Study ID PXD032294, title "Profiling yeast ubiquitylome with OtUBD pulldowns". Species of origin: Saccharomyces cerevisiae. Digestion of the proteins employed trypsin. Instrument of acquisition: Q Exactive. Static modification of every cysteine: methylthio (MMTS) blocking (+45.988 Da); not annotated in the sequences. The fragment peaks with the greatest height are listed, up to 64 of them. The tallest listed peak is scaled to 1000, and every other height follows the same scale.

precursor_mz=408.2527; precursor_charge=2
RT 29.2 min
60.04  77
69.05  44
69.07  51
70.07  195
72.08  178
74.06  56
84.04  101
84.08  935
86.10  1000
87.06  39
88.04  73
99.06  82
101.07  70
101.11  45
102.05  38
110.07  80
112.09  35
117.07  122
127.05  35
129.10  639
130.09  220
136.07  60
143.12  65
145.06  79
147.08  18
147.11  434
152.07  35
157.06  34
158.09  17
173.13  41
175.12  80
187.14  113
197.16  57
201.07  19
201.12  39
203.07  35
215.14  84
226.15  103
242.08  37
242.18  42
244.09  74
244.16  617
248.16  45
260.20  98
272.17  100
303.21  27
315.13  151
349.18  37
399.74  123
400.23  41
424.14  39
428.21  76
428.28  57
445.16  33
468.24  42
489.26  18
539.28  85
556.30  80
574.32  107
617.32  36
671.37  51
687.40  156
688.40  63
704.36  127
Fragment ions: Imm-L/I = 86.10, Imm-K-17 = 84.08, y1-18 = 129.10, y1 = 147.11, y1-17 = 130.09, y6 = 687.40, internal ENA = 315.13, precursor-17(2+) = 399.74, y5 = 574.32, Imm-E-18 = 84.04, y2 = 260.20, b5-17 = 539.28, b5 = 556.30, internal LENA = 428.21, a1 = 101.11, b2 = 242.18, b4-17 = 468.24, Imm-N = 87.06, Imm-E = 102.05
Proposed sequence: KLENAIK (80%); alternatively KLNEALK (10%)
More than one sequence is compatible with the scan.